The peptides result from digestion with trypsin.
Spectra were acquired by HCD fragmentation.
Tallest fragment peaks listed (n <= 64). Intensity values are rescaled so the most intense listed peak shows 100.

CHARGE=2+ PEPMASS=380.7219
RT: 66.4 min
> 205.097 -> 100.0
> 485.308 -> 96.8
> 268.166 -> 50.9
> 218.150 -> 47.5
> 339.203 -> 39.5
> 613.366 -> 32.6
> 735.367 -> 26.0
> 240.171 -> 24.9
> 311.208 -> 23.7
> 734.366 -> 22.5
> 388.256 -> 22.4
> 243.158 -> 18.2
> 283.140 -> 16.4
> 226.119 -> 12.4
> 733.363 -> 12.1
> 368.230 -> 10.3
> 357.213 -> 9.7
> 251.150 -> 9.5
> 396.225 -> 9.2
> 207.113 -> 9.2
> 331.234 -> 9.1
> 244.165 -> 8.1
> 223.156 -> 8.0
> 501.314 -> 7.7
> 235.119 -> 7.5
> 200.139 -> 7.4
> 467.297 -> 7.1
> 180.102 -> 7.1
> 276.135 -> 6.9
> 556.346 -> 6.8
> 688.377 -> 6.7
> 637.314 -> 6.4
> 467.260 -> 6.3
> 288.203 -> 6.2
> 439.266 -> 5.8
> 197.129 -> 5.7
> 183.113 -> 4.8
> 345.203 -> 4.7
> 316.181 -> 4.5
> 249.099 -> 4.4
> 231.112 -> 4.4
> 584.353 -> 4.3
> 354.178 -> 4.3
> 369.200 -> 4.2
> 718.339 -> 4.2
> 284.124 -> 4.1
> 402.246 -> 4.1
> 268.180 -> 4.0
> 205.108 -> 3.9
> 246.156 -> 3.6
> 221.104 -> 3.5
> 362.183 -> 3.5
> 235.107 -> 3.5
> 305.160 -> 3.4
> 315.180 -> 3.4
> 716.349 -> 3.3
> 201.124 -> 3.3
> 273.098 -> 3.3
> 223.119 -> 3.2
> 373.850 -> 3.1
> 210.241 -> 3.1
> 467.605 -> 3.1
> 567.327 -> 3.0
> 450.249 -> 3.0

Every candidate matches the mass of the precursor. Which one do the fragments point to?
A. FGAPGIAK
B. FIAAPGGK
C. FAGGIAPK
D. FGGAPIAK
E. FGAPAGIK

(A)

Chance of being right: 0.99
Ions assigned:
200.139,y2-H2O
201.124,y2-NH3
205.097,b2
218.150,y2
226.119,internal GAP
243.158,y5++
268.166,internal PGI
276.135,b3
283.140,internal GAPG
331.234,y3
339.203,internal APGI
388.256,y4
485.308,y5
556.346,y6
613.366,y7